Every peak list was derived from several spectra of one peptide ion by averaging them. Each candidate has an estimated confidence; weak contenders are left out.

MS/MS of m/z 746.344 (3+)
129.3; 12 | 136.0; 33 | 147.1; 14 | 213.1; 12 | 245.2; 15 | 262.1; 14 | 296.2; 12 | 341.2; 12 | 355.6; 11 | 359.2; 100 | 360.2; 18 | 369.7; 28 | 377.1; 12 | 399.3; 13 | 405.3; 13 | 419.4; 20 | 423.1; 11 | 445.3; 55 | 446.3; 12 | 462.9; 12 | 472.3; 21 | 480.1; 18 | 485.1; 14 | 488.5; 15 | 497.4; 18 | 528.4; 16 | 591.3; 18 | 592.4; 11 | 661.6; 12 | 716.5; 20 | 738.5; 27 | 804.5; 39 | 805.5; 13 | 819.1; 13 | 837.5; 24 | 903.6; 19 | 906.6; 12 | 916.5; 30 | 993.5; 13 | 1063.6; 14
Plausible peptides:
  GTHSHAFVSSYM[Oxidation]SLDEIPDK (prob. 99%)
Elemental formula: C97H145N25O34S | Calculated mass: 2236.0106 Da | Bonds covered: 13 of 19
Peak identities: 136.0 imm Y | 147.1 y1 | 245.2 y2-NH3 | 262.1 y2 | 296.2 b3 | 341.2 y3-H2O | 359.2 y3 | 360.2 y3 isotope | 369.7 b7++ | 419.4 b8++ | 462.9 b9++ | 472.3 y4 | 497.4 b10-H2O++ | 591.3 b6 | 661.6 b12++ | 716.5 y6 | 738.5 b7 | 819.1 b15++ | 837.5 b8 | 916.5 y8 | 993.5 b10-H2O | 1063.6 y9

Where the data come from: Organism of origin: Zea mays. The fragmentation method was HCD. MS2 resolution: low (0.5 m/z tolerance).